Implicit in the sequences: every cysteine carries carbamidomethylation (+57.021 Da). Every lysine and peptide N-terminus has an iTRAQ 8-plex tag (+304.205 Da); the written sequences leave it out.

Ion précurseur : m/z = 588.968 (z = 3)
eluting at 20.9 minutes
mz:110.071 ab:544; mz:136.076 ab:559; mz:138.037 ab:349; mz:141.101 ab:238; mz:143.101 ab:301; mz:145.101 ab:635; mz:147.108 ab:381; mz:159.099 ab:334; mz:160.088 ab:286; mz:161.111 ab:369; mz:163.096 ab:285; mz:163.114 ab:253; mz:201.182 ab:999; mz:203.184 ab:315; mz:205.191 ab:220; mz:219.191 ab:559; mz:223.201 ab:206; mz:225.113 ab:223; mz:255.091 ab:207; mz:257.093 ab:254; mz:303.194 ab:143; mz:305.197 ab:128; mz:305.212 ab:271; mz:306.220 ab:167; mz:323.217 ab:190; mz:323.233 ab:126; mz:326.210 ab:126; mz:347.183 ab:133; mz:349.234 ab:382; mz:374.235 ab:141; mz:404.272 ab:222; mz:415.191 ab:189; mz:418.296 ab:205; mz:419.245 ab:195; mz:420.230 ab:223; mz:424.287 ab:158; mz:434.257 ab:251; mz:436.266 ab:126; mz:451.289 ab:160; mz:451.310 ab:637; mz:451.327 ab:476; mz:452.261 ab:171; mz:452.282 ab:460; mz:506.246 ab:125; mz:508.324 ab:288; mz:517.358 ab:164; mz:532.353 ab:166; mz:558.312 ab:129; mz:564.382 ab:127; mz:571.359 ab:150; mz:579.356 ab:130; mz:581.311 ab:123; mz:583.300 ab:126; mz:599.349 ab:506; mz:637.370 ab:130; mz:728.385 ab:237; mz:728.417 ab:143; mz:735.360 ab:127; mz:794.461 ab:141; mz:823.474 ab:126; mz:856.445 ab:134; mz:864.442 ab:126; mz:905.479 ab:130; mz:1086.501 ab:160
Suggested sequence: FFEQDDEVK - almost certain, 99%
Matched intensity: 18% | Cleavages seen: 7 of 8 | Neutral mass: 1763.882 Da | Residues whose order the peaks leave open: E7-V8
Labelled peaks: 451.310 is y1, 794.461 is y4, 452.282 is b1, 599.349 is b2, 728.385 is b3, 856.445 is b4, 1086.501 is b6, 424.287 is a1, 571.359 is a2, 583.300 is parent-NH3+++, 305.212 is tag ion

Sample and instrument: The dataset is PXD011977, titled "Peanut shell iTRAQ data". Sample from Arachis hypogaea. Experimental condition: run type: fraction series; material: shell; extract: high-pH reversed-phase peptide fraction; itraq channels: mixed treatment conditions. enzyme=trypsin. The instrument used was TripleTOF 5600.